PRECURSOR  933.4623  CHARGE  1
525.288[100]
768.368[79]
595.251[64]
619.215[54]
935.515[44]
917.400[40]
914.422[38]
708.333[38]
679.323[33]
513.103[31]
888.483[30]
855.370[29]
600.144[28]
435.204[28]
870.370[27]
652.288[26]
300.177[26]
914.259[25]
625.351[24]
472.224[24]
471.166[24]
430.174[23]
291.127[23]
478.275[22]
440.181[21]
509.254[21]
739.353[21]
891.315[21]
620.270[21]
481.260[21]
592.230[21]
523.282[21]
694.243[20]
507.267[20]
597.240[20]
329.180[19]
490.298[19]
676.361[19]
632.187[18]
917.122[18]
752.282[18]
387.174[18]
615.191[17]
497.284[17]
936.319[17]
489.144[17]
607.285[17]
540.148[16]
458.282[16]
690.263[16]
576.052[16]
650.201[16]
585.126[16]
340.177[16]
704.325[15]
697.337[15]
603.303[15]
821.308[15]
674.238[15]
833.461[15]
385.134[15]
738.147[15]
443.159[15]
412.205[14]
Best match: GPALWGDAF, 99%
Elemental formula: C45H60N10O12 | Precursor error: +16.9 ppm | Explained intensity: 26% | Bond coverage: 5 of 8 | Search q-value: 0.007 | Measured neutral mass: 932.455 Da
Fragment ions:
ion	m/z
b5	525.29
b8	768.37
y5	595.25
y6	708.33
b7-18	679.32
internal LWGD	472.22
internal WGDA	430.17
b5-18	507.27
a5	497.28
b7	697.34

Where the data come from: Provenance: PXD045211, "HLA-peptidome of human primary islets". Sample species: Homo sapiens. Enzyme field: none; sample not digested. Data acquired on timsTOF SCP.